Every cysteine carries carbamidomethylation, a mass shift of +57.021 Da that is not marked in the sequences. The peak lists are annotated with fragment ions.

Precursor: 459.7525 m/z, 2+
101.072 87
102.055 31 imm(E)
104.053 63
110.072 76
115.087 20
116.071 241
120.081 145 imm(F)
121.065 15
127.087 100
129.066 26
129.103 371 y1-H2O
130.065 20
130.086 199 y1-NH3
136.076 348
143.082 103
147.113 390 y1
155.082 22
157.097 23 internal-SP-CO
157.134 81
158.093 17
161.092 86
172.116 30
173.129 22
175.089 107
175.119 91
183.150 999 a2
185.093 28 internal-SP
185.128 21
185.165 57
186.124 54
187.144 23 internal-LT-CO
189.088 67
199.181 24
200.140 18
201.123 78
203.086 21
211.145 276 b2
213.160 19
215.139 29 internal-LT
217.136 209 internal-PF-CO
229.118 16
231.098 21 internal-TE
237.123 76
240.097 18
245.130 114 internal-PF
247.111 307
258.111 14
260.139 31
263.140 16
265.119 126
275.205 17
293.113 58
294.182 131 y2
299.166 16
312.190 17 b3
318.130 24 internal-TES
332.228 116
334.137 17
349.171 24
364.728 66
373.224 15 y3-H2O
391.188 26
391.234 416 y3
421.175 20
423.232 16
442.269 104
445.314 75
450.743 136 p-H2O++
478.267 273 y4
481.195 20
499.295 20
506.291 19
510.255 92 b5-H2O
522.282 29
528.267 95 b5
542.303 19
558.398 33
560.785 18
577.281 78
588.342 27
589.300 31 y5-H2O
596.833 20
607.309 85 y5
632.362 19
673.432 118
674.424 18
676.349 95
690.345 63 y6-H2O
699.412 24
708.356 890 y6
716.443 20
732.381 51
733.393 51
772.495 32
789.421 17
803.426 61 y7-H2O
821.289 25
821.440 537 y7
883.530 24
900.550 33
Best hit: PLTESPFK (99%)
Molecular formula: C43H67N9O13; Mass error: +5.0 ppm; Share of listed intensity explained: 60%; Species: Homo sapiens; Measured neutral mass: 917.490 Da; Stretches of unproven order: none

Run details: Derived from Homo sapiens. The peptides result from digestion with trypsin. Fragmentation: HCD.